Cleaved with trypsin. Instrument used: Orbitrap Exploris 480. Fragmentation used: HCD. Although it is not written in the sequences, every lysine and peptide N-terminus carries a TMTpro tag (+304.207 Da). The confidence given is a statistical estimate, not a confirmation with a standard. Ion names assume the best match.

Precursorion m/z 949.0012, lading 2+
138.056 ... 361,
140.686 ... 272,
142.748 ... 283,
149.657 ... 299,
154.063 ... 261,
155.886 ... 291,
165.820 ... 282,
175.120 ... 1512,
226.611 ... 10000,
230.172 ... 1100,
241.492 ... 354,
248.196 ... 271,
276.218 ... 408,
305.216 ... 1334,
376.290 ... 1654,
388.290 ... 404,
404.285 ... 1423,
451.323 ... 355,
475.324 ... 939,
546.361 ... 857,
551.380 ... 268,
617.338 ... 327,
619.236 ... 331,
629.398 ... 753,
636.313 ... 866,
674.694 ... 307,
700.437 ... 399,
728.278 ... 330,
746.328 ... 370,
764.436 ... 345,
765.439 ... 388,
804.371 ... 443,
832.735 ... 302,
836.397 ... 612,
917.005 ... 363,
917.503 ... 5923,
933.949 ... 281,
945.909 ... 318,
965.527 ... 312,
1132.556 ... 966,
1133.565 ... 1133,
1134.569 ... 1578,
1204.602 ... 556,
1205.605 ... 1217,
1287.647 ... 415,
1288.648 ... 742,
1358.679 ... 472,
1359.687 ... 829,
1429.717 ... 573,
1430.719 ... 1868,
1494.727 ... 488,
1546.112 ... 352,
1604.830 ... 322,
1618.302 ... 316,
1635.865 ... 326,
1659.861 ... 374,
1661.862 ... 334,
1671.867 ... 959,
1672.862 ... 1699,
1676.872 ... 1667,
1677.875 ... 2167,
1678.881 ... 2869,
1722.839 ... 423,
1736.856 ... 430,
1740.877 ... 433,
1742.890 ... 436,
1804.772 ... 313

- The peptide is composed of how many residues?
  15 residues in total.

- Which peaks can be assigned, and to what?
  175.12  y1+
305.22  tag ion
376.29  a1+
404.29  b1+
475.32  b2+
546.36  b3+
629.40  b4-CH4SO+
636.31  y5+
700.44  b5-CH4SO+
764.44  b5+
836.40  y7+
917.01  precursor-CH4SO++
1133.57  y10+
1134.57  y10+ isotope
1204.60  y11+
1287.65  y12-CH4SO+
1358.68  y13-CH4SO+
1429.72  y14-CH4SO+

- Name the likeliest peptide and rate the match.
  1) VAAM[Oxidation]APVTAEGFQER (confidence 0.99)

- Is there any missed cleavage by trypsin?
  Missed sites: 0.

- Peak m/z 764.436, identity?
  The ion observed at m/z 764.436 is b5+. It represents the first 5 residues (VAAMA), charge 1+.